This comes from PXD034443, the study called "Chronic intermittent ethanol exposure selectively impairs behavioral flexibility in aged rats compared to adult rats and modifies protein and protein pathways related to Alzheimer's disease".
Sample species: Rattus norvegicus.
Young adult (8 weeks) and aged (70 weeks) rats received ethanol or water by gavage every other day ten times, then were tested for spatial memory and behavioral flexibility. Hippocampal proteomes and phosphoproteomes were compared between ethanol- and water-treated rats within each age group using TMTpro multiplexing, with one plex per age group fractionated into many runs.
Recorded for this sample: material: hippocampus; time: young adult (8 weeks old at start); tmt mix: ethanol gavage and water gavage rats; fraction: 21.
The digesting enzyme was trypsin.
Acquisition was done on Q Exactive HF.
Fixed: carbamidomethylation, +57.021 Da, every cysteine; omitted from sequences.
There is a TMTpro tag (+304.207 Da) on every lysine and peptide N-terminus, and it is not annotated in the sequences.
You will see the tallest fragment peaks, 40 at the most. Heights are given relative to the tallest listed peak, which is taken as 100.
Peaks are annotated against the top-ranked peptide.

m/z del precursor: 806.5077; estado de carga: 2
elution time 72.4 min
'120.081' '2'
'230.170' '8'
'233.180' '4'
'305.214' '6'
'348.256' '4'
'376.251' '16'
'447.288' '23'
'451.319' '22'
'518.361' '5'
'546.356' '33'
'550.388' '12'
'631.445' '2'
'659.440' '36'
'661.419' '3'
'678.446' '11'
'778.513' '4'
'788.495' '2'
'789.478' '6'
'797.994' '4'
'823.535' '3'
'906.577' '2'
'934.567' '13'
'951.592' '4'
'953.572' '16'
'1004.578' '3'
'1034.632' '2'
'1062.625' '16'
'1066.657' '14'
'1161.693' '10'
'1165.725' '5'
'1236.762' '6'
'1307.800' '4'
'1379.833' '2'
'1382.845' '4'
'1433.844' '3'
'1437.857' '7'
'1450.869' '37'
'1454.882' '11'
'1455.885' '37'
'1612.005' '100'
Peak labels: 451.319: y1 +K | 550.388: y2 +V | 678.446: y3 +Q | 953.572: y5 +FQ | 1066.657: y6 +L | 1165.725: y7 +V | 1236.762: y8 +A | 376.251: b1 +A | 447.288: b2 +A | 546.356: b3 +V | 659.440: b4 +L | 934.567: b6 +FQ | 1062.625: b7 +Q | 1161.693: b8 +V | 661.419: y3-17 | 789.478: y4-17 | 788.495: b5-18 | 348.256: a1 | 518.361: a3 | 631.445: a4 | 906.577: a6 | 1034.632: a7 | 797.994: precursor-17^2+ | 1612.005: precursor | 120.081: F immonium | 305.214: whole tag
Peptide call: AAVLFQQVK, secure, 99%
Modified residues: only the fixed ones
Formula: C63[13C]14H128N14[15N]4O18
Calculated mass: 1611.0005 Da
Precursor error: +0.2 ppm
Bond coverage: 7 of 8
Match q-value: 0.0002
Neutral mass: 1611.001 Da
Order not fixed by the main ion series: F5-Q6